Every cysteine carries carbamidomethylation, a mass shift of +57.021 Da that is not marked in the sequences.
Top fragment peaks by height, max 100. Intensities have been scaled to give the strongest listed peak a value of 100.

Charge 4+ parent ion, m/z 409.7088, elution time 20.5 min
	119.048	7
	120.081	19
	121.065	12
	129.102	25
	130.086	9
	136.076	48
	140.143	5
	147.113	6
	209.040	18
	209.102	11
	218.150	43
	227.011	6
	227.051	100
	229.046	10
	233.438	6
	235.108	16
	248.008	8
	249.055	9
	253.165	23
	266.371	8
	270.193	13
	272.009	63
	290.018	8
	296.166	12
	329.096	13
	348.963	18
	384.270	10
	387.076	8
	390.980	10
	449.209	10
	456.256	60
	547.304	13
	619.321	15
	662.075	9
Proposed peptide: LRADYDFAHTLDAK
Match confidence: 0.90
Modifications: none
Matched intensity: 42%
Residues the ladder does not order: L1-R2, A3-D4, D6-H9, T10-D12
Annotated peaks: 456.256 = b4, 136.076 = Imm-Y, 218.150 = y2, 129.102 = y1-H2O, 253.165 = b2-NH3, 120.081 = Imm-F, 619.321 = b5, 270.193 = b2, 547.304 = y5, 130.086 = y1-NH3, 147.113 = y1

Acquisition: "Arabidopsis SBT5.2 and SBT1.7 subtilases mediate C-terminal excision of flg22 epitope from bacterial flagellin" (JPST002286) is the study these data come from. Proteins were subjected to digestion with trypsin. Recorded with HCD fragmentation (instrument: Q Exactive).